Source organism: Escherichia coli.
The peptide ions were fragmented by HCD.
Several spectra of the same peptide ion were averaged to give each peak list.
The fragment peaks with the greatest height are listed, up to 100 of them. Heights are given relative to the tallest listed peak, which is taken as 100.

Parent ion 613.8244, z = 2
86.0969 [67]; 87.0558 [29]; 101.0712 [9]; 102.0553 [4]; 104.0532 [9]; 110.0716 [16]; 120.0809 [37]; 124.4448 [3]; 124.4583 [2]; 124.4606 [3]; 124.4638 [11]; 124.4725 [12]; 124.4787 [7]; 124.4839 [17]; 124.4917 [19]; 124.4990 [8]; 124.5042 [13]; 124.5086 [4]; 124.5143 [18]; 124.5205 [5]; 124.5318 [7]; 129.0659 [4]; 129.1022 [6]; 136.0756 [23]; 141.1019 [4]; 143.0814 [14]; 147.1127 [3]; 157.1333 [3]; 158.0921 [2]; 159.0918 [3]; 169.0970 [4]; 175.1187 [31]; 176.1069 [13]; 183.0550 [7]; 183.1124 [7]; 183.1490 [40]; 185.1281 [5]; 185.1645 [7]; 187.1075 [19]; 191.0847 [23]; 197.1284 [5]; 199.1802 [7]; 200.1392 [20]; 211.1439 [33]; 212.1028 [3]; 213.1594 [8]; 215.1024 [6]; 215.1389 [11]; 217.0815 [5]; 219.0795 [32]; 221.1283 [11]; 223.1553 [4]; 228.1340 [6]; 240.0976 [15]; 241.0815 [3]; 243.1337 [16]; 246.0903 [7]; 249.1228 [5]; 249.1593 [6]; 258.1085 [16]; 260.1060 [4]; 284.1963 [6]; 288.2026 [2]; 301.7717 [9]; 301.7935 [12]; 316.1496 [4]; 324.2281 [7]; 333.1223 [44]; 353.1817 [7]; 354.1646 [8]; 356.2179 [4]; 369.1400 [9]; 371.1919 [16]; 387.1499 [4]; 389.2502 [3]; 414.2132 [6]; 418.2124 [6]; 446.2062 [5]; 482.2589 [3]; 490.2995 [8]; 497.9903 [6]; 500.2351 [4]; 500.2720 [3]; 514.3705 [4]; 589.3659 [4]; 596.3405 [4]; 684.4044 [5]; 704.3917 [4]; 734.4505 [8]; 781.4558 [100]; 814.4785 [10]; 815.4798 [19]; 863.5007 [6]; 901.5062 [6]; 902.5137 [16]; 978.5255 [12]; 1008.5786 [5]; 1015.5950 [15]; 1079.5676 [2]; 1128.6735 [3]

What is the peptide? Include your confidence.
FTDEGYIILR
Estimated probability: 99%
Competing matches: none close

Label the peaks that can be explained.
86.0969 -> L/I immonium | 102.0553 -> E immonium | 120.0809 -> F immonium | 136.0756 -> Y immonium | 158.0921 -> y(1)-NH3+ | 175.1187 -> y(1)+ | 221.1283 -> a(2)+ | 249.1228 -> b(2)+ | 288.2026 -> y(2)+ | 514.3705 -> y(4)+ | 734.4505 -> y(6)+ | 863.5007 -> y(7)+ | 978.5255 -> y(8)+ | 1079.5676 -> y(9)+